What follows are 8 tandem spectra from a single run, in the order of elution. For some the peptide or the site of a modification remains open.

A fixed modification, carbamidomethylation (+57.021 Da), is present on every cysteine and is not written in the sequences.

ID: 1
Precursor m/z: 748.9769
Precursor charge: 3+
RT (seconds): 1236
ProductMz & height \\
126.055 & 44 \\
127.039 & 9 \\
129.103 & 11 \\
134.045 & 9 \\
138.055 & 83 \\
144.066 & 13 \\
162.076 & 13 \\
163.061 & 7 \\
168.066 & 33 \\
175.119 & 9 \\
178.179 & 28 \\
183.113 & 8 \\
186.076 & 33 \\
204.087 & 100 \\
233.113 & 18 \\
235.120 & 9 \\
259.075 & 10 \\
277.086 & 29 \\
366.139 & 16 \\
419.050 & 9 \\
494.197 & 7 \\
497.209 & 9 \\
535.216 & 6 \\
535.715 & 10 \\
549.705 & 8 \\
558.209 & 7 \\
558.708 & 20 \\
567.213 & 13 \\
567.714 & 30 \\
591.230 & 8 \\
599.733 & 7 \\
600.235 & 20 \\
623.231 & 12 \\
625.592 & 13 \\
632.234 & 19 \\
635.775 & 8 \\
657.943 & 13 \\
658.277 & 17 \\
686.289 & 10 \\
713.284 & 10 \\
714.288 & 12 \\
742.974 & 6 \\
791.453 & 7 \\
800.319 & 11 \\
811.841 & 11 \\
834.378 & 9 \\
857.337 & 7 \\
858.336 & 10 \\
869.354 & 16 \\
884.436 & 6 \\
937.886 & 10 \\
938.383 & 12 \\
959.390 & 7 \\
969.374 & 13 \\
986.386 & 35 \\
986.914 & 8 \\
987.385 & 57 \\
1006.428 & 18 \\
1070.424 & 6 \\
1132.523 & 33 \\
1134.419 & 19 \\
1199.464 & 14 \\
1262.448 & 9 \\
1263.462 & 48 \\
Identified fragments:
  175.12 y1
  657.94 y19 3+
  658.28 y19 3+ isotope
  686.29 y13 2+
  742.97 prec-H2O 3+
  811.84 y16 2+
  834.38 y6
  869.35 y17 2+
  937.89 y18 2+
  938.38 y18 2+ isotope
  1006.43 y8
Leading candidate: GDTPHDGGHGGGGHGDCEELQR (confidence 90%)
Modifications: only the fixed ones | Molecular formula: C87H129N33O36S | Precursor neutral mass: 2243.909 Da

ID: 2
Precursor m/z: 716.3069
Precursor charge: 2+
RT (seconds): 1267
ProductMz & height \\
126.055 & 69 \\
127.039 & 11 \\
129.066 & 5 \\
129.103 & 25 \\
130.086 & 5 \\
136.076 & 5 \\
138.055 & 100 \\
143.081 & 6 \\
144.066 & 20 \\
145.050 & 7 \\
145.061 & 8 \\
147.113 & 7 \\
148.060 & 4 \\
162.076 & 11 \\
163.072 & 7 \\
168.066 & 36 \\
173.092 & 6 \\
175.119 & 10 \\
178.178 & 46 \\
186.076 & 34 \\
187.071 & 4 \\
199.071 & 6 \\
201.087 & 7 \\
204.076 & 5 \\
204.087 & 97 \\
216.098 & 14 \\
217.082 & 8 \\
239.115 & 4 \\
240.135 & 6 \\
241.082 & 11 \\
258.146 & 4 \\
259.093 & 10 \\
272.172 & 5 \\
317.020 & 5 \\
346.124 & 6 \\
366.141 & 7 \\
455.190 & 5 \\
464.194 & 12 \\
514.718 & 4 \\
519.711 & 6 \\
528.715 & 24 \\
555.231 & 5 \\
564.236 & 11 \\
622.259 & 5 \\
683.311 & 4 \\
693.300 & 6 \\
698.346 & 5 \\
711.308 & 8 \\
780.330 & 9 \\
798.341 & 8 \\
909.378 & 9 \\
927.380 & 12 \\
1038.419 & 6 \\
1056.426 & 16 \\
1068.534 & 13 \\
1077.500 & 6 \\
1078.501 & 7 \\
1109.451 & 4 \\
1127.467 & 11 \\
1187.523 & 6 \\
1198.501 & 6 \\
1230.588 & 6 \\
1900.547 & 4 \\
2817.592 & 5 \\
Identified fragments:
  145.06 y2-H2O
  163.07 y2
  187.07 b2
  216.10 y3-H2O
  346.12 internal SEE
  455.19 b10-H2O 2+
  464.19 b10 2+
  519.71 b11-H2O 2+
  528.72 b11 2+
  555.23 b12-H2O 2+
  564.24 b12 2+
  622.26 b7-H2O
  683.31 a8
  693.30 b8-H2O
  711.31 b8
  780.33 b9-H2O
  798.34 b9
  909.38 b10-H2O
  927.38 b10
  1038.42 b11-H2O
  1056.43 b11
  1109.45 b12-H2O
  1127.47 b12
  1198.50 b13
Leading candidate: EGAHTSGASEEAAAGS (confidence 99%)
Modifications: none | Molecular formula: C55H86N18O27 | Precursor neutral mass: 1430.599 Da

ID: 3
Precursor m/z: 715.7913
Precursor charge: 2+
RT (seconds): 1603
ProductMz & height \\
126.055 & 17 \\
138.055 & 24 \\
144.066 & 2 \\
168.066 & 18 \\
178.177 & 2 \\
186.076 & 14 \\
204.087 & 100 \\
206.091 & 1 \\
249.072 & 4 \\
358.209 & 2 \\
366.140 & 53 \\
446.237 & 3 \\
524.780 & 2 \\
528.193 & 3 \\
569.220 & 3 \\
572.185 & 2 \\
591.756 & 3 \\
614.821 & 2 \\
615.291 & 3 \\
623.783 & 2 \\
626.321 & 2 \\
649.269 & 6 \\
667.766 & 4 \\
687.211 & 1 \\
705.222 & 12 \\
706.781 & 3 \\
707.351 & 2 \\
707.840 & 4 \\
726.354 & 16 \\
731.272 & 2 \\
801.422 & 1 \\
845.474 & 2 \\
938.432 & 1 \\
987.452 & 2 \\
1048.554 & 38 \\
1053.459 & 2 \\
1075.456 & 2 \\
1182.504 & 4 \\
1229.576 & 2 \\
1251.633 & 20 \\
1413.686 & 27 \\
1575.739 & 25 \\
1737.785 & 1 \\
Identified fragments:
  249.07 y2
  591.76 b12 2+
  649.27 b13 2+
  687.21 y6-H2O
  705.22 y6
  706.78 prec-H2O 2+
  726.35 b8
  938.43 b10
  1053.46 b11
  1182.50 b12
Leading candidate: RPGATDGAPDDEDD (confidence 90%)
Modifications: none | Molecular formula: C55H83N17O28 | Precursor neutral mass: 1429.568 Da

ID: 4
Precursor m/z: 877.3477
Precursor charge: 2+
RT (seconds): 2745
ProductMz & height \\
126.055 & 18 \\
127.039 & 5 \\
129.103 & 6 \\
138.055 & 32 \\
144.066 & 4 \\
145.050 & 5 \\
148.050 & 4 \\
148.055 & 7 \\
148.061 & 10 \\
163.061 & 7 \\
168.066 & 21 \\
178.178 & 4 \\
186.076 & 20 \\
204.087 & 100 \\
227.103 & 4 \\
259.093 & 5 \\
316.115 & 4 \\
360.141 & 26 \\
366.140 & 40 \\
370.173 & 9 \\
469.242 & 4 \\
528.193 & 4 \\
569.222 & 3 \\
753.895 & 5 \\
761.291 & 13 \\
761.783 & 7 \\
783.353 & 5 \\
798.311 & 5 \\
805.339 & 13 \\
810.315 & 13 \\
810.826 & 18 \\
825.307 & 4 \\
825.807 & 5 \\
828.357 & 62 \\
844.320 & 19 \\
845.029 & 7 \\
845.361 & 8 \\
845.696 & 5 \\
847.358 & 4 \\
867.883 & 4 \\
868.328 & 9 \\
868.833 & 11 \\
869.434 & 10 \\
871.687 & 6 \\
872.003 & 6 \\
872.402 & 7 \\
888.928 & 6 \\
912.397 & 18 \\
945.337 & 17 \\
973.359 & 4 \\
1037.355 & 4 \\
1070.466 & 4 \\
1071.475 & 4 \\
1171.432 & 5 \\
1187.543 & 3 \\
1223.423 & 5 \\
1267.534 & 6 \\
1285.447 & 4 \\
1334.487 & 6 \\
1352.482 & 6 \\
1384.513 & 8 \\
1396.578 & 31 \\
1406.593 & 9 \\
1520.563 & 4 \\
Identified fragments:
  370.17 y3
  469.24 y4
  761.29 b13 2+
  798.31 y13 2+
  810.83 b14 2+
  828.36 prec-H3PO4 2+
  868.83 prec-NH3 2+
  1070.47 y9
  1071.48 y9 isotope
  1285.45 b11
  1334.49 y11-H2O
  1352.48 y11
  1384.51 b12
Leading candidate: SAKDS[+79.9663]DDEEEVVHVD (confidence 70%)
Precursor neutral mass: 1752.681 Da

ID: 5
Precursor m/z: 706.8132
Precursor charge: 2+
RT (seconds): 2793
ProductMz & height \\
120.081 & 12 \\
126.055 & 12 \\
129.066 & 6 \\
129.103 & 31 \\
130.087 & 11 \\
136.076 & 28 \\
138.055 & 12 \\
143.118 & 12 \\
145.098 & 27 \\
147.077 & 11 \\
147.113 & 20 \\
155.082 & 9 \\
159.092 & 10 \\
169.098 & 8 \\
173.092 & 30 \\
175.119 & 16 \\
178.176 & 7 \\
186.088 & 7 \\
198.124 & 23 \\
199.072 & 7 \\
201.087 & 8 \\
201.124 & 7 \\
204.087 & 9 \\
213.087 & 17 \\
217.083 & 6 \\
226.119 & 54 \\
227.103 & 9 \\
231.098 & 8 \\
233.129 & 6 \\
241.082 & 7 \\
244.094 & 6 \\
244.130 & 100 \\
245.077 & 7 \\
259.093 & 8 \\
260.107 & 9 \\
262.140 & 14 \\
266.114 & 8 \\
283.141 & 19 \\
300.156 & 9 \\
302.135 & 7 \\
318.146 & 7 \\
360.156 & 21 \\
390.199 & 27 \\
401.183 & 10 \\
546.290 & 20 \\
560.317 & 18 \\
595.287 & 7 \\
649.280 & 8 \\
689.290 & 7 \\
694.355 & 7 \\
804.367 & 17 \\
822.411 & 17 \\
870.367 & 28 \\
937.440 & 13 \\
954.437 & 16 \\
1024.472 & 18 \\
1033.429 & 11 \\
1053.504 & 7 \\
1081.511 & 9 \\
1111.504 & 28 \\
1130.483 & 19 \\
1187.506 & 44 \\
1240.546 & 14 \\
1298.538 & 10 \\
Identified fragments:
  120.08 F immonium
  145.10 a2
  155.08 b2-H2O
  173.09 b2
  175.12 y1
  302.14 b3
  560.32 y5
  822.41 y7
  937.44 y8
  1024.47 y9
  1111.50 y10
  1240.55 y11
Leading candidate: TAESSDDFGSQLR (confidence 90%)
Modifications: none | Molecular formula: C57H89N17O25 | Precursor neutral mass: 1411.612 Da

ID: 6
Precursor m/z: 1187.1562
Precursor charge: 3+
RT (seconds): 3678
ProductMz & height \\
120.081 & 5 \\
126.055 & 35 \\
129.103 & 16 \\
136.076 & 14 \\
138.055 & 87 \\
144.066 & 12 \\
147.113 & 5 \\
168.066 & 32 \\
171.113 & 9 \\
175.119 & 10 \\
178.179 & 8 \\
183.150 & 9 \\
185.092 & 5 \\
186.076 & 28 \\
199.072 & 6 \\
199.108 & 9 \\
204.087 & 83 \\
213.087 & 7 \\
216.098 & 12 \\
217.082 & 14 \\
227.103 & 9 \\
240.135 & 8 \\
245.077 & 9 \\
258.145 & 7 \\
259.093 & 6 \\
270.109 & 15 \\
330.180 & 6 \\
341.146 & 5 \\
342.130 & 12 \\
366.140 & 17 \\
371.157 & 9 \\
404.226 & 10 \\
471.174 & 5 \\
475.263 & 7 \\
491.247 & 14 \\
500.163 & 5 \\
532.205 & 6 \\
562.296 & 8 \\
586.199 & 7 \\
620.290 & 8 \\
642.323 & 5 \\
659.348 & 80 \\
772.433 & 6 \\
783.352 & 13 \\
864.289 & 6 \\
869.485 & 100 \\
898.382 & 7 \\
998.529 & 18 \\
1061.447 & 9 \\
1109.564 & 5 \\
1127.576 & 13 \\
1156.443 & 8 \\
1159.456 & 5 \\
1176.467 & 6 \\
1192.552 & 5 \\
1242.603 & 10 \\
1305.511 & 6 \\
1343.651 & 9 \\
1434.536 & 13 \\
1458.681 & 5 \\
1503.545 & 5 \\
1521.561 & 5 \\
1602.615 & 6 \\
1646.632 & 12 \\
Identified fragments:
  120.08 F immonium
  129.10 y1-H2O
  136.08 Y immonium
  147.11 y1
  171.11 a2
  199.11 b2
  258.15 y2-H2O
  371.16 b4
  491.25 y4
  620.29 y5
  783.35 y6
  898.38 y7
  1061.45 y8
  1159.46 b10
  1176.47 y9
  1305.51 y10
  1434.54 y11
  1646.63 y13
Leading candidate: TPGDFN[+0.9840]YAYQ[+0.9840]KPENAAGSPDEEDYDYESQEK (confidence 60%); TPGDFNYAYQ[+0.9840]KPEN[+0.9840]AAGSPDEEDYDYESQEK (confidence 10%); TPGDFN[+0.9840]YAYQKPEN[+0.9840]AAGSPDEEDYDYESQEK (confidence 10%)
Positional isomers that this scan does not fully resolve.
Precursor neutral mass: 3558.447 Da

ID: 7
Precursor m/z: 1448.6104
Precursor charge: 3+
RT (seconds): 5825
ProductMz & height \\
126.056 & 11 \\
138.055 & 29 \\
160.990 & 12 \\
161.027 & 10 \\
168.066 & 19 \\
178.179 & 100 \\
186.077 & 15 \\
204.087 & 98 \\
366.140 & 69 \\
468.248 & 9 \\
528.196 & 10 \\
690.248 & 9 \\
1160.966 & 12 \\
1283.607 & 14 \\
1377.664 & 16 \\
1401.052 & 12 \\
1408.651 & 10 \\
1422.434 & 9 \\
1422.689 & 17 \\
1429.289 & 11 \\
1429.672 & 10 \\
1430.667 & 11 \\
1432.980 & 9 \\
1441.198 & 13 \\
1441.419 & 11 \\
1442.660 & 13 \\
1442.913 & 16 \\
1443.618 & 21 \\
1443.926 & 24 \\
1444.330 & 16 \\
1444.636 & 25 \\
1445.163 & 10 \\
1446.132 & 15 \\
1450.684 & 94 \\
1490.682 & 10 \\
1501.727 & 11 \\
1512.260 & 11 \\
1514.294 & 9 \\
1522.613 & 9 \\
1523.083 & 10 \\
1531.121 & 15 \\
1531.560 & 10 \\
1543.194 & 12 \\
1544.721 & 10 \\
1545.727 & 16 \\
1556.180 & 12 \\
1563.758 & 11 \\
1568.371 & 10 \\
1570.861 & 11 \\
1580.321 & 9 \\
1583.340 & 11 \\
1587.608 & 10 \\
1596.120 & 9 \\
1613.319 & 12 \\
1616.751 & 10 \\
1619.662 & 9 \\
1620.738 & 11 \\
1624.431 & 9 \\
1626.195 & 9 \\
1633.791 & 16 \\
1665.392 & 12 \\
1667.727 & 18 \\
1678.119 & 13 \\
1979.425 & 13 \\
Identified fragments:
  468.25 y4
  1283.61 y11
  1430.67 y12
  1544.72 y13
  1545.73 y13 isotope
Leading candidate: TCNCETEDYGEKFDENDVITCFANFETDEVELSYAK as its M+1 isotope (confidence 30%); TCNCETEDYGEKFDEN[+0.9840]DVITCFANFETDEVELSYAK (confidence 10%); TCNCETEDYGEKFDENDVITCFAN[+0.9840]FETDEVELSYAK (confidence 10%)
Precursor neutral mass: 4342.809 Da (M+1 peak)

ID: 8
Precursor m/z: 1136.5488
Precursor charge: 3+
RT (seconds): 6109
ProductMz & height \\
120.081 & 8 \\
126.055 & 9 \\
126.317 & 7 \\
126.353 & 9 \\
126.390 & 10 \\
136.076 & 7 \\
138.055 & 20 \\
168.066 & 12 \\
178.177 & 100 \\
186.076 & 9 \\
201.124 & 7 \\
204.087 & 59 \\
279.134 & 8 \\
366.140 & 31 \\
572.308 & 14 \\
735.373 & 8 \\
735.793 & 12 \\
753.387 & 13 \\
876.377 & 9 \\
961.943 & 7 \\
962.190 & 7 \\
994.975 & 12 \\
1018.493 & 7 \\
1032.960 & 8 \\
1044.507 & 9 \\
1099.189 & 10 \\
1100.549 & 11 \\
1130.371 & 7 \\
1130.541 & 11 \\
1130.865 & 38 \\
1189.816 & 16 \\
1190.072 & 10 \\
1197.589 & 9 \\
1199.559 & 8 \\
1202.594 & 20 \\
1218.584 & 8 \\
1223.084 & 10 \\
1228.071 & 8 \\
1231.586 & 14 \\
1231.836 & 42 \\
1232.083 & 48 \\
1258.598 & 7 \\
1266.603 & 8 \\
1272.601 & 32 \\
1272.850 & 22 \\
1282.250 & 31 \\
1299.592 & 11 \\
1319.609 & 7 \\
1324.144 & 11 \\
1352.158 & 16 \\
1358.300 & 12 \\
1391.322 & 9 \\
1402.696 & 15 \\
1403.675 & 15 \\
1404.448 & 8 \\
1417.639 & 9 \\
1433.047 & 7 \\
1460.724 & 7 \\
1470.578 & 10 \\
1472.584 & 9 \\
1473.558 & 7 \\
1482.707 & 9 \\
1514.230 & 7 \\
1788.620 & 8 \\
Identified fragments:
  120.08 F immonium
  201.12 b2
  1100.55 y21 2+
  1130.54 prec-H2O 3+
  1130.87 prec-NH3 3+
  1197.59 y11
  1202.59 y23 2+
  1258.60 y24-NH3 2+
  1352.16 y26 2+
  1402.70 y27 2+
  1482.71 y28 2+
Leading candidate: LSDQCTGLQ[+0.9840]GFLVFHSFGGGTGSGFTSLLMER (confidence 25%)
Precursor neutral mass: 3406.625 Da

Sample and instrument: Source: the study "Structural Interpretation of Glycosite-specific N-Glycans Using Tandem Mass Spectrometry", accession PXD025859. Proteins reduced (DTT), alkylated (iodoacetamide), trypsin digested twice, desalted on C18/HLB; intact glycopeptides enriched by Oasis MAX and/or ZIC-HILIC in different orders; some treated with exoglycosidases; LC-MS/MS on Orbitrap Fusion Lumos with stepped collision energy. Conditions of this sample: organism: Mus musculus; material: brain; treatment: sialidase. The proteins were cleaved with trypsin. The spectra come from Orbitrap Fusion Lumos, and fragmentation was by HCD.